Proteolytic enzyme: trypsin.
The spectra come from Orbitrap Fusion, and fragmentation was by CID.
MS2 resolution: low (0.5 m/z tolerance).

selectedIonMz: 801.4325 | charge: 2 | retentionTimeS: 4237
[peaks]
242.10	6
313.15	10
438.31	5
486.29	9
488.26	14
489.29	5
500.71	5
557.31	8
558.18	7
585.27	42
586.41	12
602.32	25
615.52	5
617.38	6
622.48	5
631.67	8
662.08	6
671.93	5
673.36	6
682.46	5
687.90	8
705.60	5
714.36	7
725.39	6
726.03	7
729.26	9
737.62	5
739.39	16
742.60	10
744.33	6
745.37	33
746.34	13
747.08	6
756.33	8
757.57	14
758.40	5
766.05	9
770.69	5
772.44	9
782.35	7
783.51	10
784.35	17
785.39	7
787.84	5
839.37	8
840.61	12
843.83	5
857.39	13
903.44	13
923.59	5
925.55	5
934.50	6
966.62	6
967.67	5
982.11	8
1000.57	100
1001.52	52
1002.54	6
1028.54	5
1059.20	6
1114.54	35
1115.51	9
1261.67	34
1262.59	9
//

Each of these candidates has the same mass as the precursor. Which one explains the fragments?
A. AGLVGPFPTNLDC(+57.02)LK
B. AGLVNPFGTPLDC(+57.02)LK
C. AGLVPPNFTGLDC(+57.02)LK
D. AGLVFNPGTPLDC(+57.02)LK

The answer is AGLVFNPGTPLDC(+57.02)LK, option D.

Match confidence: confident, 99%
Peak identities: y6 = 745.37, y8 = 903.44, y9 = 1000.57, y9++ = 500.71, y10 = 1114.54, y11 = 1261.67, y14++ = 766.05, b3 = 242.10, b5 = 488.26, b6 = 602.32, b8 = 756.33, b9 = 857.39, b6-NH3 = 585.27, b7-NH3 = 682.46, b8-NH3 = 739.39, b9-H2O = 839.37, a4 = 313.15, b5 M+1 = 489.29, b6-NH3 M+1 = 586.41, y6 M+1 = 746.34, y9 M+1 = 1001.52, y10 M+1 = 1115.51, y11 M+1 = 1262.59